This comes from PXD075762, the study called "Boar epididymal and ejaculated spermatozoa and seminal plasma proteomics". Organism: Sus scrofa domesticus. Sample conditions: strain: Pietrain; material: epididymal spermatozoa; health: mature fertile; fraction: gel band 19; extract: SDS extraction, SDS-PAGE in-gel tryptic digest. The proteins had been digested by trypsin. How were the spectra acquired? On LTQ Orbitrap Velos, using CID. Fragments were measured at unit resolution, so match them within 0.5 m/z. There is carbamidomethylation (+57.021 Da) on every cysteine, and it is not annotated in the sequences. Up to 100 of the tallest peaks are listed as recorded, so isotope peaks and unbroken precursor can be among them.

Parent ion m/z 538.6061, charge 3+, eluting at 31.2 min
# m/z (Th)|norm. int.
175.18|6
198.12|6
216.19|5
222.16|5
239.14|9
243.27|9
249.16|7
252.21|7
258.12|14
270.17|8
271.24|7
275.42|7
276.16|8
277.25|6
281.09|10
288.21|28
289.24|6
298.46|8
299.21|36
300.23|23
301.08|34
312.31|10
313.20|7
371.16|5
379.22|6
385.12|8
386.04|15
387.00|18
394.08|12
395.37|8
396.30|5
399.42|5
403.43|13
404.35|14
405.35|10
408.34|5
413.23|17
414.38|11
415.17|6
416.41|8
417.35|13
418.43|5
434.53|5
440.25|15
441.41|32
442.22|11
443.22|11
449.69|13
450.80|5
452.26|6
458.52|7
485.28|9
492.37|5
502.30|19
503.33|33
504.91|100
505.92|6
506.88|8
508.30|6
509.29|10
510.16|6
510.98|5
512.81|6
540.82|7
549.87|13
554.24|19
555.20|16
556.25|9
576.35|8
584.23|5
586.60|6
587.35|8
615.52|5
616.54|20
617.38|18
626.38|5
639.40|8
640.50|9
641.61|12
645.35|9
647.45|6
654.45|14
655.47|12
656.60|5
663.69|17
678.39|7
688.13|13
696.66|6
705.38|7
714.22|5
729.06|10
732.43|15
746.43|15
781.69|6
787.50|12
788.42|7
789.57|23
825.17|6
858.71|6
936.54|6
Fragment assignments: 175.18 is y1, 288.21 is y2, 417.35 is y3, 645.35 is y5, 732.43 is y6, 789.57 is y7, 936.54 is y8, 504.91 is y13+++, 239.14 is b2, 452.26 is b4, 678.39 is b6, 413.23 is b7++, 441.41 is b8++, 485.28 is b9++, 549.87 is b10++, 404.35 is b7-H2O++, 395.37 is y7++ or b3, 418.43 is y3 isotope
Candidates:
1. THRGPQ[Deamidated]FGSEVELR, probability 98%
Mods: deamidation on Q6
Monoisotopic mass: 1612.7958 Da
Error: +0.4 ppm
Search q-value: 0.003
Order taken from the database: R3-G4, P5-Q6